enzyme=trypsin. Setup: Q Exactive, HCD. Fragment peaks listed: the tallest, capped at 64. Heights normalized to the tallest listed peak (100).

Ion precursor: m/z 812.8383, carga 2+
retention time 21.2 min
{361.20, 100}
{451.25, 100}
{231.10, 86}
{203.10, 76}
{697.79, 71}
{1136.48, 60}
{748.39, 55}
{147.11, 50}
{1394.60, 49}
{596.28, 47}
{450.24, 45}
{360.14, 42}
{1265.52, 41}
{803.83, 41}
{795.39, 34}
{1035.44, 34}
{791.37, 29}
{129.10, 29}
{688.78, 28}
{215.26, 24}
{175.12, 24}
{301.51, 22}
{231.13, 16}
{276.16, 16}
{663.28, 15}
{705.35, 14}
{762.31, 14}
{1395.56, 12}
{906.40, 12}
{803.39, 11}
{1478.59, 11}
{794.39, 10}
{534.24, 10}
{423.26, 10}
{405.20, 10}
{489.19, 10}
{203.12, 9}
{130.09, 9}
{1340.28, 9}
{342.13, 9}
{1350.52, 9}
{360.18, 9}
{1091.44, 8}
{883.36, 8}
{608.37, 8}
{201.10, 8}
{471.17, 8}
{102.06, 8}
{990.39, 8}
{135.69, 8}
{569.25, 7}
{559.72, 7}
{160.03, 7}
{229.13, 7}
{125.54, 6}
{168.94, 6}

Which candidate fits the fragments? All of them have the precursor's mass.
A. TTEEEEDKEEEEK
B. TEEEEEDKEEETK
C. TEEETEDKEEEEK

Answer: C

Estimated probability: 99%
Assignments: y1 147.11, y2 276.16, y3 405.20, y4 534.24, y5 663.28, y6 791.37, y7 906.40, y8 1035.44, y9 1136.48, y10 1265.52, y11 1394.60, y11++ 697.79, y12++ 762.31, b2 231.10, b3 360.14, b4 489.19, b9 1091.44, b12 1478.59, y1-H2O 129.10, y1-NH3 130.09, y11-H2O++ 688.78, b3-H2O 342.13, b4-H2O 471.17, a2 203.10, parent-H2O++ 803.83, imm(E) 102.06